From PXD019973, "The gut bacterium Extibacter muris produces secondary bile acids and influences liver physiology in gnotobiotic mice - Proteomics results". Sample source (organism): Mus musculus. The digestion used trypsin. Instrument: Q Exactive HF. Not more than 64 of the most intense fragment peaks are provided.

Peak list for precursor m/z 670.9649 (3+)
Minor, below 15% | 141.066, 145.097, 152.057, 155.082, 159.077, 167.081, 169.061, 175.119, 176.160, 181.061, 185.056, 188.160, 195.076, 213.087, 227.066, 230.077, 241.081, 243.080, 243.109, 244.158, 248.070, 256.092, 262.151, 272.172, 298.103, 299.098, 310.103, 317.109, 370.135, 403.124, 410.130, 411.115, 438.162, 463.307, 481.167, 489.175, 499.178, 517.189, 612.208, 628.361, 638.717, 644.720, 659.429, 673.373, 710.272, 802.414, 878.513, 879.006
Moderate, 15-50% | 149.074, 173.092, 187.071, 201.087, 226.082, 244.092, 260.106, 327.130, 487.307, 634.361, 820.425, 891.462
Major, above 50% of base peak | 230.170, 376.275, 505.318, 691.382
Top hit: MQNDSAENETAEGEEK[+229.1629]
Confidence: firm, 99%
Chemical formula: C76[13C]4H128N21[15N]O36S | Monoisotopic mass: 2009.8687 Da | Error: +2.1 ppm | Explained intensity: 71% | Cleavages seen: 8 of 15 | Protein match: Caldesmon 1 (Cald1, E9QA15) | Residues: 137-152 | Observed mass: 2009.873 Da
Marked peaks:
376.275,y1
505.318,y2
634.361,y3
691.382,y4
820.425,y5
891.462,y6
260.106,b2
489.175,b4
487.307,y2-H2O
244.158,y2-H2O^2
673.373,y4-H2O
802.414,y5-H2O
243.080,b2-NH3
141.066,internal SA-H2O
145.097,internal TA-CO
155.082,internal TA-H2O
159.077,internal SA
169.061,internal EG-H2O
173.092,internal TA
187.071,internal EG
201.087,internal AE
226.082,internal EN-H2O
230.077,internal ND
243.109,internal QN
244.092,internal EN
299.098,internal NDS-H2O
317.109,internal NDS
230.170,tag ion